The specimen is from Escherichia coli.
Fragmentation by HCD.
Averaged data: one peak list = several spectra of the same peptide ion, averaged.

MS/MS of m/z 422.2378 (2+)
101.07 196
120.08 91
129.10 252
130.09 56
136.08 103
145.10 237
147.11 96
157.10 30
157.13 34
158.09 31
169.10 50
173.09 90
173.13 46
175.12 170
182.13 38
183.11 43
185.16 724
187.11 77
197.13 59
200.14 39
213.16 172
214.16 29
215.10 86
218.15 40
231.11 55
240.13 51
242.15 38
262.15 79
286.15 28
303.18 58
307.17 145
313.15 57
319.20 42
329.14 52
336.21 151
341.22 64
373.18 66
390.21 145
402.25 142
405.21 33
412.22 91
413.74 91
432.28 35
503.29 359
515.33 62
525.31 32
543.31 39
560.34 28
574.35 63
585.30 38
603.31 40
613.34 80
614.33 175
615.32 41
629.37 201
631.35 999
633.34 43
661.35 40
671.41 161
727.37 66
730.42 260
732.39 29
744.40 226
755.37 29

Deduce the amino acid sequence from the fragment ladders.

Precursor (2+) at m/z 422.2378: neutral mass 842.461 Da.

Take water plus a proton (19.018) as the start and read the y series from the C-terminus:
y1 175.12: +156.10 = R
y2 303.18: +128.06 = Q
y3 402.25: +99.07 = V
y4 515.33: +113.08 = L/I
y5 629.37: +114.04 = N
y6 744.40: +115.03 = D
Difference between MH+ and the last y ion: 99.07 = V

b series, read from the N-terminus, starting from a proton (1.007):
b2 215.10: +214.09 = a gap that may be D + V (this step gives no order)
b3 329.14: +114.04 = N

matched_peptide = VDNLVQR; calculated_mass = 842.461 Da. Note that the steps do not separate L from I.

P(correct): 0.99
What each peak is:
y1	175.12
y2	303.18
y3	402.25
y4	515.33
y5	629.37
y6	744.40
b2	215.10
b3	329.14
y1-NH3	158.09
y2-NH3	286.15
y6-NH3	727.37
a2	187.11
imm Q	101.07